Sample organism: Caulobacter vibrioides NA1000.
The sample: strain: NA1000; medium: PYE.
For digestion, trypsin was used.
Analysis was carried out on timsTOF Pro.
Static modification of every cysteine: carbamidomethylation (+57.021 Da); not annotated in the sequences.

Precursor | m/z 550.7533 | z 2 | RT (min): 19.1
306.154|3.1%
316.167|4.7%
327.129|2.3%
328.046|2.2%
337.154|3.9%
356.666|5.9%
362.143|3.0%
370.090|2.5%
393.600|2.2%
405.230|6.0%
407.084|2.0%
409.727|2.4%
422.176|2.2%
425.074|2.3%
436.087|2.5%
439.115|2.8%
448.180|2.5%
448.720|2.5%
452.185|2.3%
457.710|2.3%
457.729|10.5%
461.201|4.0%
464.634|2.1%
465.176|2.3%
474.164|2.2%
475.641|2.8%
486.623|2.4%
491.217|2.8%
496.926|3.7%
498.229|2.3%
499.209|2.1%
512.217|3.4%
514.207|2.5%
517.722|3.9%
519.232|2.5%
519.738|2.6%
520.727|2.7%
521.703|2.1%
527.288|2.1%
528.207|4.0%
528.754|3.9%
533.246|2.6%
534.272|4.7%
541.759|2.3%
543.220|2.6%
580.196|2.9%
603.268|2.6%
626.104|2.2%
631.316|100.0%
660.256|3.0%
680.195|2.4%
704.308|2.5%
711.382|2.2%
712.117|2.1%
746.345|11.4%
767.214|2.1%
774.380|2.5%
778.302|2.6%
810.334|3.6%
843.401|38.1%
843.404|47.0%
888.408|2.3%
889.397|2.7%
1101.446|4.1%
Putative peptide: EGAPDPEVMR - 99%
Modifications: none | Chemical formula: C45H73N13O17S | Precursor mass error: -4.3 ppm | Matched intensity: 53% | Bond coverage: 7 of 9 | Protein: Conserved transmembrane protein (CCNA_02680, A0A0H3C9N7) | Protein positions: 62-71 | Species: Caulobacter vibrioides | Order not fixed by the main ion series: E1-G2, M9-R10
What each peak is: 306.154: y2, 316.167: y5^2, 337.154: b4-18, 405.230: y3, 448.720: y8-18^2, 452.185: b5-18, 457.729: y8^2, 534.272: y4, 541.759: precursor-18^2, 631.316: y5, 746.345: y6, 843.404: y7